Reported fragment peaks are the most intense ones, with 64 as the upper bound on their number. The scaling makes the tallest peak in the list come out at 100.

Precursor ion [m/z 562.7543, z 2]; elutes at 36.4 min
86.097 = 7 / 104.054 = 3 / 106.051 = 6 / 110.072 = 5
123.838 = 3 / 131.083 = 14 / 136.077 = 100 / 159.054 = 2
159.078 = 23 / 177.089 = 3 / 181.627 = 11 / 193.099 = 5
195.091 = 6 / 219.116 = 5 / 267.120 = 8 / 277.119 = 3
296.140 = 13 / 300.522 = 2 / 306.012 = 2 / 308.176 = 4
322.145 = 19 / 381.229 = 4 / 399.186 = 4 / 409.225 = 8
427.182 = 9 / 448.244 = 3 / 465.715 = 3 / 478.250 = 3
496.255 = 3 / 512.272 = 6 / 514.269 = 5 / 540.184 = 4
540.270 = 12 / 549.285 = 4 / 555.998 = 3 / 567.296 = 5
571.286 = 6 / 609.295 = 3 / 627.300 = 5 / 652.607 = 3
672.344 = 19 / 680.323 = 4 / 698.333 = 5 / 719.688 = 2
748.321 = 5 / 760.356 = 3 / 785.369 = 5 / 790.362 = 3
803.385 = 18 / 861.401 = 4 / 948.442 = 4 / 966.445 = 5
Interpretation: TGYMTGHISAS, 0.99
Mods: none | Elemental formula: C47H73N13O17S | Monoisotopic mass: 1123.4968 Da | Precursor mass error: -2.5 ppm | Matched intensity: 72% | Bond coverage: 9 of 10 | Peptide ends: one end was not made by the enzyme
What each peak is: 86.097 = Imm-L/I, 104.054 = Imm-M, 106.051 = y(1), 110.072 = Imm-H, 131.083 = a(2), 136.077 = Imm-Y, 159.078 = b(2), 177.089 = y(2), 195.091 = int(GH), 296.140 = int(TGH), 308.176 = int(GHI), 322.145 = b(3), 409.225 = int(TGHI), 427.182 = int(MTGH), 465.715 = b(9)-H2O^2, 496.255 = y(5)-H2O, 514.269 = y(5), 571.286 = y(6), 672.344 = y(7), 748.321 = b(7), 785.369 = y(8)-H2O, 803.385 = y(8), 861.401 = b(8), 948.442 = b(9), 966.445 = y(9)

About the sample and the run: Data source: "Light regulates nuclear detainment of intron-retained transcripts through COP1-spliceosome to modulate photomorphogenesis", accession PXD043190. Source organism: Arabidopsis thaliana. Sample conditions: genotype: DCS1 overexpression (YFP tag); treatment: immunoprecipitation bait DCS1 (YFP tag). The proteins were cleaved with trypsin. Fragment spectra were generated by HCD and measured on Orbitrap Fusion.